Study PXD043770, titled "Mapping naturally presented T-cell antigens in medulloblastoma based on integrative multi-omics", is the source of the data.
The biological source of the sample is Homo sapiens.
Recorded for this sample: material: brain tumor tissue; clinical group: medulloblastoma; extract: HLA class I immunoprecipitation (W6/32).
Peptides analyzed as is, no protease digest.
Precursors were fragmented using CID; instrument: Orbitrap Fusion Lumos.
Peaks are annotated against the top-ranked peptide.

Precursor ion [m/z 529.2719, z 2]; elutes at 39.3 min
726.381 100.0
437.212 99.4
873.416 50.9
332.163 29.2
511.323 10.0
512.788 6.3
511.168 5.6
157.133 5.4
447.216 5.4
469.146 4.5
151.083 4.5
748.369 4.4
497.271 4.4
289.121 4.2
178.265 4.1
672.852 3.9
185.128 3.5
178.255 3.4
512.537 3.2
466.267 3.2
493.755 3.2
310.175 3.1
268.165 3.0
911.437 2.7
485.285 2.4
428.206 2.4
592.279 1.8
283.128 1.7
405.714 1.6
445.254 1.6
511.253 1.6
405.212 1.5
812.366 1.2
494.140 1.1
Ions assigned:
- y6, 726.38
- y7++, 437.21
- y7, 873.42
- b3, 332.16
- a2, 157.13
- b7, 748.37
- prec-CH4SO++, 497.27
- b2, 185.13
- y4, 466.27
- y8++, 493.76
- y2, 310.18
- b3-CH4SO, 268.17
- b8, 911.44
- b5, 592.28
- y7-CH4SO++, 405.21
Best hit: AIM(+15.99)PYGVYK
Match confidence: 99%
Mods: oxidation on M3 | Precursor error: -2.0 ppm | Matched intensity: 82% | Bond coverage: 6 of 8 | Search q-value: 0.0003 | Protein match: Arginyl-tRNA--protein transferase 1 (ATE1, O95260) | Position in protein: 478-486 | Organism: Homo sapiens | Residues the ladder does not order: P4-Y5, G6-V7